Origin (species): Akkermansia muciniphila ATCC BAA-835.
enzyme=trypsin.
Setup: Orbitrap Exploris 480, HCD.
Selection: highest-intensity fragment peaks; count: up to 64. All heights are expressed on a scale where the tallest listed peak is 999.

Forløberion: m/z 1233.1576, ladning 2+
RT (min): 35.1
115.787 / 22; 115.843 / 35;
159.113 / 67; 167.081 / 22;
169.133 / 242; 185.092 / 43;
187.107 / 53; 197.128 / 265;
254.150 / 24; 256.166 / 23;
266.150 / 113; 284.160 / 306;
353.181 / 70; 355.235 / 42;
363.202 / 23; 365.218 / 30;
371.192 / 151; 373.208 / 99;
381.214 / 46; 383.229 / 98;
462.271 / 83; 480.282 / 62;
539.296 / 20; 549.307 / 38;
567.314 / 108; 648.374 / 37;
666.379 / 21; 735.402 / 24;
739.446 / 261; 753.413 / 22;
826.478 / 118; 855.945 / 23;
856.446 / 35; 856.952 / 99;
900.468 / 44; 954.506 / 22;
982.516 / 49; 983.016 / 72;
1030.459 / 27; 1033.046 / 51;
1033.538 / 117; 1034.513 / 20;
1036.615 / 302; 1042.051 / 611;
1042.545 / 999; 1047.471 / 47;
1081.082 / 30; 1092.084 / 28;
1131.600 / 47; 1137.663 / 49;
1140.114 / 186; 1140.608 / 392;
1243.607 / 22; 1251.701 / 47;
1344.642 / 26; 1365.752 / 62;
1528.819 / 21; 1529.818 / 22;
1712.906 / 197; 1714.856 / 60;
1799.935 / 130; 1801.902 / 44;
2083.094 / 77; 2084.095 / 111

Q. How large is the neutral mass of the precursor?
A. 2464.301 Da, obtained as 2 × (m/z − 1.00728).

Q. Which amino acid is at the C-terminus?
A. Threonine, written T.

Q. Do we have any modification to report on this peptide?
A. Negative.

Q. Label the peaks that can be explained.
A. y4 at 373.208, y7 +PRI at 739.446, y8 +S at 826.478, y10 +PL at 1036.615, y11 +T at 1137.663, y12 +N at 1251.701, y13 +N at 1365.752, y14 +Y at 1528.819, y16 +PS at 1712.906, y16(2+) at 856.952, y17 +S at 1799.935, y17(2+) at 900.468, y20 +PSV at 2083.094, y20(2+) at 1042.051, y22(2+) +PV at 1140.114, b2 +SV at 187.107, b3 +P at 284.160, b4 +V at 383.229, b5 +P at 480.282, b6 +S at 567.314, b7 +V at 666.379, b8 +S at 753.413, y20-H2O(2+) at 1033.046, y20-NH3(2+) at 1033.538, y22-NH3(2+) at 1131.600, b3-H2O at 266.150, b4-H2O at 365.218, b5-H2O at 462.271, b6-H2O at 549.307, b7-H2O at 648.374, b8-H2O at 735.402, a2 at 159.113, a3 at 256.166, a4 at 355.235, internal PS-H2O at 167.081, internal VP-CO at 169.133, internal PS at 185.092, internal VP at 197.128, internal PGV at 254.150, internal PSVS at 371.192, internal PVPS at 381.214, y20(2+) M+1 at 1042.545, y22(2+) M+1 at 1140.608, y14 M+1 at 1529.818, y20 M+1 at 2084.095

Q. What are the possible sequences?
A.
* SVPVPSVSPSYNNTPLSPRIPGVT | 0.99

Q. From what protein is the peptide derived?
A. Polysaccharide deacetylase (Amuc_1500, B2UL49), residues 57 to 80.

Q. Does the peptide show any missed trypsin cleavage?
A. Total missed: 1 (after R19).

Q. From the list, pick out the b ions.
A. b2, b3, b4, b5, b6, b7 and b8.

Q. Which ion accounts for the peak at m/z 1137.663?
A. mz=1137.663; ion=y11; description=the last 11 residues (TPLSPRIPGVT), charge 1+